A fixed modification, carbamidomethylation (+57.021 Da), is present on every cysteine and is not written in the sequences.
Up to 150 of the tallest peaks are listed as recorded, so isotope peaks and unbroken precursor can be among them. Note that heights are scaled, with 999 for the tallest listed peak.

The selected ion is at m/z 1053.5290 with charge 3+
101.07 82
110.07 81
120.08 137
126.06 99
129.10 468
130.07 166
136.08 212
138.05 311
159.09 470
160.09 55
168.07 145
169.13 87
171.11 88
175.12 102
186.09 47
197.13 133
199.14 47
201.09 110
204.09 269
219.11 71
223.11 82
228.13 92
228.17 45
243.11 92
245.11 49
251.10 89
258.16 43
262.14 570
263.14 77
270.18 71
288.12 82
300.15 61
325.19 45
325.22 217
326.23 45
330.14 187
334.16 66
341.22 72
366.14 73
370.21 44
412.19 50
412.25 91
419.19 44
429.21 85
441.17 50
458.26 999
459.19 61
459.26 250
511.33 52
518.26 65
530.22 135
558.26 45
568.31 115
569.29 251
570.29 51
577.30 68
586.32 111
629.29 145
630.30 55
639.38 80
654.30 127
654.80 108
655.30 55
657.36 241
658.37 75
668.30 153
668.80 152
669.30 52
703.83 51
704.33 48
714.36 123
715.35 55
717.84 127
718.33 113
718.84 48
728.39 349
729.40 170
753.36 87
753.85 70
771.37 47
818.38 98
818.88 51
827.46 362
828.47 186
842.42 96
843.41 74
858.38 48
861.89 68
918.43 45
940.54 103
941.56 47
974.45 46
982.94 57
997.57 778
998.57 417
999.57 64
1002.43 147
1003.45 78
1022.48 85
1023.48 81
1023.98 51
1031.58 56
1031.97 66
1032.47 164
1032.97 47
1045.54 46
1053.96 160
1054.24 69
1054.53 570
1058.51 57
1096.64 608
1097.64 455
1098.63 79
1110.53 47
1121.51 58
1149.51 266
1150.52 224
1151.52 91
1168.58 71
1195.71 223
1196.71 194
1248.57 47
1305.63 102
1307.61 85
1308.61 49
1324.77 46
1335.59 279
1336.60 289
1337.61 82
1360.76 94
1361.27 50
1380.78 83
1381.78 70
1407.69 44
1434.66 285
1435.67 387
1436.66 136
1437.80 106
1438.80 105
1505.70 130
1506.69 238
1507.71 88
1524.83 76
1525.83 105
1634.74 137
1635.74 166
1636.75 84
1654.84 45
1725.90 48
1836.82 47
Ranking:
1) SYLNVHGACFWVAESGGQVVGIVAAQPVKD | firm
Chemical formula: C142H216N38O42S | Precursor error: -0.1 ppm | Cleavages seen: 23 of 29 | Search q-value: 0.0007 | Termini: one end was not made by the enzyme | Order not fixed by the main ion series: S1-Y2, L3-V5, G17-Q18, P27-V28, K29-D30
Labelled peaks: y(2) +KD at 262.14, y(4) +PV at 458.26, y(5) +Q at 586.32, y(6) +A at 657.36, y(7) +A at 728.39, y(8) +V at 827.46, y(9) +I at 940.54, y(10) +G at 997.57, y(11) +V at 1096.64, y(12) +V at 1195.71, y(14) +GQ at 1380.78, y(15) +G at 1437.80, y(16) +S at 1524.83, b(2) +SY at 251.10, b(5) +LNV at 577.30, b(6) +H at 714.36, b(7) +G at 771.37, b(8) +A at 842.42, b(9) +C at 1002.43, b(10) +F at 1149.51, b(11) +W at 1335.59, b(11)²⁺ at 668.30, b(12) +V at 1434.66, b(12)²⁺ at 717.84, b(13) +A at 1505.70, b(13)²⁺ at 753.36, b(14) +E at 1634.74, b(19)²⁺ at 1031.97, y(2)-NH3 at 245.11, y(5)-H2O at 568.31, y(5)-NH3 at 569.29, a(2) at 223.11, a(9) at 974.45, a(10) at 1121.51, PV-CO internal at 169.13, VA internal at 171.11, PV internal at 197.13, VV internal at 199.14, AE internal at 201.09, LN internal at 228.13, VK internal at 228.17, GGQ internal at 243.11, VGI internal at 270.18, AES internal at 288.12, VAE internal at 300.15, QPV internal at 325.19, PVK internal at 325.22, SGGQ internal at 330.14, FW internal at 334.16, GIVA internal at 341.22, Q immonium at 101.07, H immonium at 110.07, F immonium at 120.08, Y immonium at 136.08, W immonium at 159.09, W immonium 13C at 160.09, y(2) 13C at 263.14, PVK internal 13C at 326.23, y(4) 13C at 459.26, y(5)-NH3 13C at 570.29, y(6) 13C at 658.37, b(11)²⁺ 13C at 668.80, b(11)²⁺ 13C2 at 669.30, b(12)²⁺ 13C at 718.33, y(7) 13C at 729.40, b(13)²⁺ 13C at 753.85, y(8) 13C at 828.47, y(10) 13C at 998.57, y(10) 13C2 at 999.57, y(11) 13C at 1097.64, b(10) 13C at 1150.52, b(10) 13C2 at 1151.52, y(12) 13C at 1196.71, b(11) 13C at 1336.60, b(11) 13C2 at 1337.61, y(14) 13C at 1381.78, b(12) 13C at 1435.67, y(15) 13C at 1438.80, y(16) 13C at 1525.83, b(14) 13C at 1635.74, b(14) 13C2 at 1636.75

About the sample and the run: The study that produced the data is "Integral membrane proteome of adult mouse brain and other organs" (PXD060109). Biological source: Mus musculus. The sample: genotype: wild type; material: kidney; extract: integral membrane fraction (carbonate-extracted); time: adult. Peptides were generated by digestion with trypsin.